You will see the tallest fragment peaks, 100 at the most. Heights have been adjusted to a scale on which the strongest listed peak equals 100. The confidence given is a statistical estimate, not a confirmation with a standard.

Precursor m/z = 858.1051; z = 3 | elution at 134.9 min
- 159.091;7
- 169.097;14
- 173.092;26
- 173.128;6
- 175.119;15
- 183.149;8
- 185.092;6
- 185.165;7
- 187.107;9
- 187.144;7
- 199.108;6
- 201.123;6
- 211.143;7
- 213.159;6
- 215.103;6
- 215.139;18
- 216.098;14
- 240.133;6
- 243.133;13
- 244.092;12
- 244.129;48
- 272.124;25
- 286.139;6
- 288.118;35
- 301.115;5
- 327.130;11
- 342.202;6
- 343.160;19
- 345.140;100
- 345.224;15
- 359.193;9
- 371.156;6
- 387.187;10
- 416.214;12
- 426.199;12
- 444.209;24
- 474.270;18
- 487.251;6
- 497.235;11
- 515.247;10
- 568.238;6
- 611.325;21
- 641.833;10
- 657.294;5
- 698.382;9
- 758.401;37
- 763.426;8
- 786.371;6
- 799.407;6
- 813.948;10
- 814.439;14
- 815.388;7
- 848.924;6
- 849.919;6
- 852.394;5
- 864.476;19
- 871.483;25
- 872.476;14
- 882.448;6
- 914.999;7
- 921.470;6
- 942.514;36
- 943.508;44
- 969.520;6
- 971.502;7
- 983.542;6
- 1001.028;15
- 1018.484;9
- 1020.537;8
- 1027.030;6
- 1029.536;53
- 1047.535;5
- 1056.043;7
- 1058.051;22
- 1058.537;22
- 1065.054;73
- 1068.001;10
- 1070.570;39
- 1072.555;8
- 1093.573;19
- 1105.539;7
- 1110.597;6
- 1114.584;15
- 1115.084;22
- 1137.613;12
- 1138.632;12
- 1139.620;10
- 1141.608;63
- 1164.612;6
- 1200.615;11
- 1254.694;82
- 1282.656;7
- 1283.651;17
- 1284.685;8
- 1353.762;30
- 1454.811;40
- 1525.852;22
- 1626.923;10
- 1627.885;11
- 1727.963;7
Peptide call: TAD[+57.0215]VAGDGTTTATVLAQAIFHEGLR 75%; or other 25%
Precursor neutral mass: 2571.293 Da
Labelled peaks:
* 173.092 = b2
* 173.128 = int. TV-CO
* 175.119 = y1
* 185.165 = int. VL-CO
* 201.123 = int. TV
* 213.159 = int. VL
* 216.098 = int. AD[+57.0215]-CO
* 244.092 = int. AD[+57.0215]
* 244.129 = int. D[+57.0215]V-CO
* 272.124 = int. D[+57.0215]V
* 301.115 = int. AGDG
* 327.130 = b3-H2O
* 343.160 = int. AD[+57.0215]V
* 345.140 = b3
* 345.224 = y3
* 416.214 = a4
* 426.199 = b4-H2O
* 444.209 = b4
* 474.270 = y4
* 487.251 = a5
* 497.235 = b5-H2O
* 515.247 = b5
* 611.325 = y5
* 758.401 = y6
* 763.426 = y14^2
* 813.948 = y15^2
* 864.476 = y16^2
* 871.483 = y7
* 914.999 = y17^2
* 942.514 = y8
* 943.508 = y18^2
* 1001.028 = y19^2
* 1020.537 = y20-H2O^2
* 1029.536 = y20^2
* 1056.043 = y21-H2O^2
* 1065.054 = y21^2
* 1070.570 = y9
* 1105.539 = b22-H2O^2
* 1114.584 = y22^2
* 1115.084 = y22^2 M+1
* 1141.608 = y10
* 1200.615 = y23^2
* 1254.694 = y11
* 1353.762 = y12
* 1454.811 = y13
* 1525.852 = y14
* 1727.963 = y16

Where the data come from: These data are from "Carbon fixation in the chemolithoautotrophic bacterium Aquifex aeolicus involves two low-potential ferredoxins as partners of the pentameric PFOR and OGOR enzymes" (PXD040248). Sample origin: Aquifex aeolicus. Experimental condition: strain: VF5; material: cells; medium: SME mineral medium with H2/CO2 and thiosulfate; time: late exponential phase; extract: soluble fraction. The proteins underwent trypsin digestion. MS/MS on Q Exactive, fragmentation by HCD.